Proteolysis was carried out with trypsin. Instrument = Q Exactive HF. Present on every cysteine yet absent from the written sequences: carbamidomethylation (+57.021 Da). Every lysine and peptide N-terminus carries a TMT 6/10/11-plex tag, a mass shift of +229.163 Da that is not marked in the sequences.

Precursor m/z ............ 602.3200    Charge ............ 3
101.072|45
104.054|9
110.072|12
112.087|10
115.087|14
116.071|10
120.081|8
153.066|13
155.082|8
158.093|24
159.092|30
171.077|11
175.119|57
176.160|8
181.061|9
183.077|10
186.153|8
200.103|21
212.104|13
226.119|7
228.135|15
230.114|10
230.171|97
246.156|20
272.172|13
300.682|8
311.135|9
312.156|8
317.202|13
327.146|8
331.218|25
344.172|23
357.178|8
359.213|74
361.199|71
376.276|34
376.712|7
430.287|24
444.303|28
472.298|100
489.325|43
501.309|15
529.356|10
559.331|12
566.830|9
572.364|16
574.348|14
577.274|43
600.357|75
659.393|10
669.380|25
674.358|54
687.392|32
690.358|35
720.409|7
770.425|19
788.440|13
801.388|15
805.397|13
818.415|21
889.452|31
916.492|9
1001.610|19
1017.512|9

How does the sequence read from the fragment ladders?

Neutral precursor mass: 1803.938 Da, from m/z 602.3200 at charge 3+.

y series, C-terminal residue first, counted from water plus a proton (19.018):
y1 175.119: +156.101 = R
y2 361.199: +186.080 = W
y4 577.274: +216.075 = a gap (could be D + T, or E + S, in either order)
y5 690.358: +113.084 = L/I
y6 818.415: +128.057 = Q
y7 889.452: +71.037 = A
y8 1017.512: +128.060 = Q
Whole peptide (MH+) minus the last y ion: 787.43 = unidentified residues

The b series is read from the N-terminus and starts from a proton (1.007):
b1 359.213: +358.206 = E with the terminal +229.16
b2 472.298: +113.085 = L/I
b3 600.357: +128.059 = Q
b4 687.392: +87.035 = S
b5 788.440: +101.048 = T
b6 916.492: +128.052 = Q

Combined: ELQSTQAQL(216.075 Da)WR. These steps give only the mass of each gap. L stands for leucine or isoleucine, which have the same mass.

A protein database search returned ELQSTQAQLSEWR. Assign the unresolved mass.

The gap of 216.075 is SE, calculated 216.075.
Its calculated mass is 1803.932 Da, and the precursor gives 1803.938.

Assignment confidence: secure, 99%
Labelled peaks: imm(Q) = 101.072, imm(R-NH3) = 112.087, y1-NH3 = 158.093, imm(W) = 159.092, y1 = 175.119, QA internal = 200.103, TQ-H2O internal = 212.104, TQ internal = 230.114, intact tag = 230.171, a1 = 331.218, y2-NH3 = 344.172, b1 = 359.213, y2 = 361.199, a2 = 444.303, b2 = 472.298, a3 = 572.364, y4 = 577.274, b3 = 600.357, a4 = 659.393, b4-H2O = 669.380, b4 = 687.392, y5 = 690.358, b5-H2O = 770.425, b5 = 788.440, y6-NH3 = 801.388, y6 = 818.415, y7 = 889.452, b6 = 916.492, y8 = 1017.512
Probable second peptide in the scan: TIDDMPQFKPR (3+), giving y2 = 272.172, b3 = 559.331, b4 = 674.358, b5 = 805.397, y6 = 1001.610